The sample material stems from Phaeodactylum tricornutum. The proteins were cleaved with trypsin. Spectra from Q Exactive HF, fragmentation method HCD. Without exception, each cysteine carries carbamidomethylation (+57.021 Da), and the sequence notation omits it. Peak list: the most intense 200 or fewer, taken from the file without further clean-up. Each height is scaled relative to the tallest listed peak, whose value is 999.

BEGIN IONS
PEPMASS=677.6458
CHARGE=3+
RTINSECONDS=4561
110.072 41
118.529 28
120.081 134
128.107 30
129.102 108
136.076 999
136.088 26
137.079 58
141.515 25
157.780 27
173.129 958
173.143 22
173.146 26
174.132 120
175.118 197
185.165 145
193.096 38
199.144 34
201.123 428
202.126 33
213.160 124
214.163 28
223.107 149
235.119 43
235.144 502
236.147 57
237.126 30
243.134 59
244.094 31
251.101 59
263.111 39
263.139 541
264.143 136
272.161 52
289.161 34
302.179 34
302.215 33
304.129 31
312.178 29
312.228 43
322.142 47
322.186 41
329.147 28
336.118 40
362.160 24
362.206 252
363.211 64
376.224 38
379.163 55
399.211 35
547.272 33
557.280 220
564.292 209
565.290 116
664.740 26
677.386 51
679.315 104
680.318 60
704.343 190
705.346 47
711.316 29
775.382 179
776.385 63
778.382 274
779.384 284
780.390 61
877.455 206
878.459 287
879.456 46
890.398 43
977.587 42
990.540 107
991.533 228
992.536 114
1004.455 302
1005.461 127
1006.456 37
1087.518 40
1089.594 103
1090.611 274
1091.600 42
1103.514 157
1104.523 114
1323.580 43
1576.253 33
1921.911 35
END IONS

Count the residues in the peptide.
It contains 19 residues.

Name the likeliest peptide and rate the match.
SLASYADGYVNDAFGTSHR
ID confidence: 0.99

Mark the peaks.
m/z 136.08: Imm-Y
m/z 173.13: a2
m/z 201.12: b2
m/z 1004.46: y9
m/z 557.28: y5
m/z 175.12: y1
m/z 704.34: y6
m/z 775.38: y7
m/z 1103.51: y10
m/z 223.11: int. SY-CO
m/z 120.08: Imm-F
m/z 1005.46: y9 isotope
m/z 174.13: a2 isotope
m/z 1104.52: y10 isotope
m/z 776.39: y7 isotope
m/z 251.10: int. SY
m/z 137.08: Imm-Y isotope
m/z 272.16: b3
m/z 322.14: int. ASY
m/z 705.35: y6 isotope
m/z 890.40: y8
m/z 110.07: Imm-H
m/z 336.12: int. DGY
m/z 1006.46: y9 2nd isotope
m/z 399.21: y3
m/z 202.13: b2 isotope
m/z 244.09: int. ADG
m/z 304.13: int. ASY-H2O
m/z 711.32: y13-NH3 2+
m/z 312.18: y2
m/z 329.15: int. VND
Likely also present: YVVLVVDQFGGR [z=2] - b2 263.14, y3 289.16, b3 362.21, y5 564.29, y6 679.32, y7 778.38, y8 877.46, y9 990.54